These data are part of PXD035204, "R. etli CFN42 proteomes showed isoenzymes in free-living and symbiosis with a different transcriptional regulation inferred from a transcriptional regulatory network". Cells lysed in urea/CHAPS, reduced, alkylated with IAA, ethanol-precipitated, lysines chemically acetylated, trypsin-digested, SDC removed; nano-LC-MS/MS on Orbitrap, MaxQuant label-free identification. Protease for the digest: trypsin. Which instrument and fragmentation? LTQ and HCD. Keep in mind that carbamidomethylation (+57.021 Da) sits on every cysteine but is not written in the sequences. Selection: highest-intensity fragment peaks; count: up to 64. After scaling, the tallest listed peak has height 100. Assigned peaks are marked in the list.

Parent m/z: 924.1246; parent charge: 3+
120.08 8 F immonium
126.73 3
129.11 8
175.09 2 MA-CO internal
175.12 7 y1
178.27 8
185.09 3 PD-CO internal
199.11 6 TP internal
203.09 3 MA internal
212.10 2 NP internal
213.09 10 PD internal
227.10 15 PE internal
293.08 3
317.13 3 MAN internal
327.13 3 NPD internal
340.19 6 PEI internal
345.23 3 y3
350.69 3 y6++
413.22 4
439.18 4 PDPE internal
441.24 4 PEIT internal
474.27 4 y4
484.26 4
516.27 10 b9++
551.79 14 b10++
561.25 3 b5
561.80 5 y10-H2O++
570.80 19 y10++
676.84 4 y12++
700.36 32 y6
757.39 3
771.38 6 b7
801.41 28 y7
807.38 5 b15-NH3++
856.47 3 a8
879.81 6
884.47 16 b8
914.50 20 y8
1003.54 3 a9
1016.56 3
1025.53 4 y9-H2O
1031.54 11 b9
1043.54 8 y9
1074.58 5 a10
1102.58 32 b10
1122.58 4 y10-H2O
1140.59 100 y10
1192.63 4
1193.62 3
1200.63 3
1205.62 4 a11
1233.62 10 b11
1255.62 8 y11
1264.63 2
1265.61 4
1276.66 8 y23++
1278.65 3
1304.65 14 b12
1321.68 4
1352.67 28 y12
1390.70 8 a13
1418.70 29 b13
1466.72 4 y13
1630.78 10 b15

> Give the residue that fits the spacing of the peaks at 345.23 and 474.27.
With a residue mass of 129.04, glutamate (E) matches the gap of 129.04.

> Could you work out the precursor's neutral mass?
Applying (m/z − 1.00728) × 3 yields 2769.352 Da.

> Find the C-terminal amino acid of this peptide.
Arginine (R)

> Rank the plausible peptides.
SMADRPIIFAMANPDPEITPEEVAR, probability 99%

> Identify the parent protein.
Malate dehydrogenase (Oxaloacetate-decarboxylating) protein (tme, Q2KD75), residues 285 to 309.

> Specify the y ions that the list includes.
y1, y3, y4, y6, y7, y8, y9, y10, y11, y12, y13 and y23.

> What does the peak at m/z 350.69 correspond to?
The ion at m/z 350.69 is y6++, corresponding to the last 6 residues (PEEVAR), charge 2+.